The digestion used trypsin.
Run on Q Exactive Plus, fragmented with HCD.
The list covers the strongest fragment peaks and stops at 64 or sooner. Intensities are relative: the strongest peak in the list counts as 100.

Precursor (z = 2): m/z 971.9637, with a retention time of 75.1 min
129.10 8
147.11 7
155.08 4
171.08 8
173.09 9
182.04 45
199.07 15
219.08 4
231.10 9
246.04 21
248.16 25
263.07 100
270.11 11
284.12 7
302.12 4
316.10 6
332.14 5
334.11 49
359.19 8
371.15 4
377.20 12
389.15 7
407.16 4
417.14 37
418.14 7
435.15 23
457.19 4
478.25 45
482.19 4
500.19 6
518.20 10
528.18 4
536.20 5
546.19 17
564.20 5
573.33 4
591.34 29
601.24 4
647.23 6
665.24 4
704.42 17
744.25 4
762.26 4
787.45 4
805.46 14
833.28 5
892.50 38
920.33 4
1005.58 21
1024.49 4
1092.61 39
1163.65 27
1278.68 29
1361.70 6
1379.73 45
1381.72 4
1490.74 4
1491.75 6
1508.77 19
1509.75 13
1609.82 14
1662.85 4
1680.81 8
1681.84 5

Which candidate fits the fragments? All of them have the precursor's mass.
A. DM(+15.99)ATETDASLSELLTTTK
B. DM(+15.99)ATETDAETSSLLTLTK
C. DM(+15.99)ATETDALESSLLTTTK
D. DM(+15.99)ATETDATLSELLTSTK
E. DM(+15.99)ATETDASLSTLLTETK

E, which is DM(+15.99)ATETDASLSTLLTETK. For the b and y ions, the match counts are 16 for A, 13 for B, 13 for C, 13 for D and 19 for E.

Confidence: 99%
Fragment annotation: 147.11 y1, 248.16 y2, 377.20 y3, 478.25 y4, 591.34 y5, 704.42 y6, 892.50 y8, 1005.58 y9, 1092.61 y10, 1163.65 y11, 1278.68 y12, 1379.73 y13, 1508.77 y14, 1609.82 y15, 263.07 b2, 334.11 b3, 435.15 b4, 564.20 b5, 665.24 b6, 129.10 y1-H2O, 359.19 y3-H2O, 573.33 y5-H2O, 787.45 y7-H2O, 1491.75 y14-NH3, 1662.85 y16-H2O, 199.07 b2-CH4SO, 270.11 b3-CH4SO, 316.10 b3-H2O, 417.14 b4-H2O, 546.19 b5-H2O, 647.23 b6-H2O, 762.26 b7-H2O, 920.33 b9-H2O, 407.16 a4, 536.20 a5, 155.08 int AT-H2O, 173.09 int AT, 219.08 int M(+15.99)A, 231.10 int TE, 332.14 int TET